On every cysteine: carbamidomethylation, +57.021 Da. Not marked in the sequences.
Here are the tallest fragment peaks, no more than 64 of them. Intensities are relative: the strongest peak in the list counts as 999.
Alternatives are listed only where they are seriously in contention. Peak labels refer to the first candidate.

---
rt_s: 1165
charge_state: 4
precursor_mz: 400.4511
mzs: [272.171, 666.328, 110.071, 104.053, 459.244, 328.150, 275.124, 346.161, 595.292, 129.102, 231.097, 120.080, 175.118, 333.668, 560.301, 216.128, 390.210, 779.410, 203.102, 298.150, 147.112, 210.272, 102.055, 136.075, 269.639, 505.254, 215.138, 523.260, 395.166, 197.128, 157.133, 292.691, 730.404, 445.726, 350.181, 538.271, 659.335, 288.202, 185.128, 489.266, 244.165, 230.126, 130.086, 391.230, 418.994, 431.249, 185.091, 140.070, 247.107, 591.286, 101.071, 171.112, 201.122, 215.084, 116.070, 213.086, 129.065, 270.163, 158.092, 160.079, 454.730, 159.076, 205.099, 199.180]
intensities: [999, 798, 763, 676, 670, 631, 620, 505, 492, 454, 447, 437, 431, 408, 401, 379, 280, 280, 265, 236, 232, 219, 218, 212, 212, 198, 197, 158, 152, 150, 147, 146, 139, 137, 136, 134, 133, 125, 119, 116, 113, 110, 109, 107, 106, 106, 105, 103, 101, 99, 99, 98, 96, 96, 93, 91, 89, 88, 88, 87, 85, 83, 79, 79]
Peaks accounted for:
101.071	int. AG-CO
102.055	Imm-E
104.053	Imm-M
110.071	Imm-H
129.065	int. AG
157.133	int. AL-CO
158.092	y1-NH3+
175.118	y1+
185.128	int. AL
203.102	int. TE-CO
213.086	int. TE-H2O
230.126	b4++
231.097	int. TE
269.639	y4++
272.171	y2+
275.124	b2+
298.150	y5++
328.150	b3-H2O+
333.668	y6++
346.161	b3+
390.210	y7++
395.166	int. AGHE
431.249	a4+
445.726	y8-H2O++
454.730	y8++
459.244	b4+
505.254	y9++
538.271	y4+
595.292	y5+
666.328	y6+
779.410	y7+
First choice: HHALMTEIAGHEPR
Probability: 0.99
Precursor mass error: -1.9 ppm
Share of listed intensity explained: 67%
Bond coverage: 11 of 13
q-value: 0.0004
Protein match: Spectrin alpha chain, non-erythrocytic 1-like (LOC116308157, A0A6P8J9G7)
Measured neutral mass: 1597.775 Da
Residues whose order the peaks leave open: H11-E12

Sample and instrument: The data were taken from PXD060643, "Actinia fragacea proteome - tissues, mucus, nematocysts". The specimen is from Actinia fragacea. Recorded for this sample: extract: SDT buffer protein extract, trypsin digest. The proteins were cleaved with trypsin. The mass spectrometer used was Q Exactive HF, with HCD as the fragmentation method.